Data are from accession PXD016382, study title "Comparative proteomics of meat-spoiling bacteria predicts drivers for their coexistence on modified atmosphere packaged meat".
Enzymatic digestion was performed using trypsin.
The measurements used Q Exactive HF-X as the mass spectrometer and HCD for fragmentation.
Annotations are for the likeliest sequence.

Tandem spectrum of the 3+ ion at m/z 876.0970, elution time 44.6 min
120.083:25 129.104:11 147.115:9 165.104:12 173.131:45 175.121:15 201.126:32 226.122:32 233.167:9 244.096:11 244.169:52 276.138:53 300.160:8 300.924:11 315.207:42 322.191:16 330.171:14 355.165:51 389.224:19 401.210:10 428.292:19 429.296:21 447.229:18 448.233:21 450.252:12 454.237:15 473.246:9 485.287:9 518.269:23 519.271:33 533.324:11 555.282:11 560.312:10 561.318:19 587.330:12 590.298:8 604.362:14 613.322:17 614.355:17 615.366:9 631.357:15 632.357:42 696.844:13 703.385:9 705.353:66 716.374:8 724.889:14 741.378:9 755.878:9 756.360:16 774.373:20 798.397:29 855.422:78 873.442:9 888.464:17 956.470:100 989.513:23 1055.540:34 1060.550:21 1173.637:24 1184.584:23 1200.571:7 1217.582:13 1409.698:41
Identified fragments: y8 (956.470) | y7 (855.422) | y12(2+) (705.353) | int. QF (276.138) | int. PQE (355.165) | a2 (173.131) | y12 (1409.698) | y9 (1055.540) | y9-H2O(2+) (519.271) | b2 (201.126) | int. PQ (226.122) | y6 (798.397) | imm. F (120.083) | y10 (1184.584) | b8 (774.373) | y4 (613.322) | y2 (322.191) | b8-H2O (756.360) | int. PQEV (454.237) | y1 (175.121) | b3 (330.171) | y12-NH3(2+) (696.844) | b12 (1217.582) | y3 (450.252) | int. PQEVT (555.282) | int. DQ (244.096) | b4 (401.210) | y13(2+) (755.878) | y5 (741.378) | b9 (873.442) | int. VEA (300.160)
Likeliest peptide: TVEATSNAVDQTPQEVTGGQYQFR (very high, 99%)
Mods: none; Precursor error: +14.6 ppm; Share of listed intensity explained: 60%; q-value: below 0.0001; Protein's organism: Leuconostoc gelidum; Order not shown by the fragments: T1-V2, T5-A8, D10-Q11, P13-Q14